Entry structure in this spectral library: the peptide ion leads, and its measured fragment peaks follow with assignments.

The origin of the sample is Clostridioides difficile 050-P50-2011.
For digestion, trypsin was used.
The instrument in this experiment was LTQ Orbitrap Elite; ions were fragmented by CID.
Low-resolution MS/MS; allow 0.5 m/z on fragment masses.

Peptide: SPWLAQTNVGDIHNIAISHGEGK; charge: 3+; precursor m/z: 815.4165
x=315.16 i=3 label=y3-H2O
x=371.15 i=11 label=b3
x=372.15 i=3
x=484.24 i=10 label=b4
x=485.36 i=4 label=b4 iso1
x=527.28 i=4 label=y5
x=555.36 i=9 label=b5
x=582.06 i=5
x=594.32 i=3
x=600.35 i=14
x=614.38 i=6 label=y6
x=638.62 i=16 label=y12^2
x=639.52 i=5
x=648.52 i=4
x=665.53 i=3
x=674.66 i=5
x=683.34 i=5 label=b6
x=695.82 i=3
x=696.65 i=3
x=699.40 i=11
x=709.46 i=8
x=715.45 i=3
x=724.64 i=15 label=y14^2
x=727.44 i=5 label=y7
x=742.08 i=3
x=743.00 i=4
x=748.43 i=22
x=749.42 i=5
x=754.35 i=29 label=y21^3
x=755.21 i=5
x=758.79 i=4
x=766.20 i=3
x=767.43 i=5
x=768.15 i=3
x=773.70 i=4
x=774.80 i=5
x=780.40 i=6
x=784.81 i=5
x=786.73 i=14 label=y22^3
x=787.63 i=3
x=793.59 i=6
x=794.72 i=3
x=795.71 i=3
x=797.52 i=7
x=798.41 i=17 label=y8
x=799.42 i=10 label=y8 iso1
x=800.67 i=6
x=803.82 i=7
x=804.73 i=5
x=806.61 i=8
x=807.45 i=3
x=831.37 i=10 label=y16^2
x=855.59 i=7
x=859.64 i=3
x=872.38 i=5
x=873.19 i=7
x=879.83 i=4
x=881.71 i=28 label=y17^2
x=882.58 i=11
x=907.18 i=3
x=911.69 i=3
x=915.53 i=3
x=916.40 i=3
x=927.86 i=4
x=928.79 i=4
x=936.89 i=18
x=937.65 i=14
x=945.80 i=32 label=y18^2
x=946.73 i=6
x=963.79 i=6
x=964.71 i=3
x=970.65 i=6
x=972.47 i=15 label=y19-NH3^2 or y19-H2O^2
x=973.26 i=6
x=981.29 i=100 label=y19^2
x=982.16 i=44
x=983.25 i=3
x=997.56 i=4 label=b9
x=1014.59 i=6
x=1025.66 i=3 label=y10
x=1026.59 i=4
x=1027.97 i=3
x=1029.16 i=8
x=1037.82 i=32 label=y20^2
x=1038.80 i=16
x=1047.68 i=3
x=1054.68 i=3 label=b10
x=1057.69 i=3
x=1084.64 i=13
x=1120.96 i=3
x=1121.82 i=7
x=1122.73 i=3
x=1130.96 i=15 label=y21^2
x=1131.90 i=10
x=1163.62 i=3
x=1169.65 i=6 label=b11
x=1231.76 i=6
x=1318.75 i=10
x=1370.75 i=4
x=1388.80 i=4
Match confidence: 99%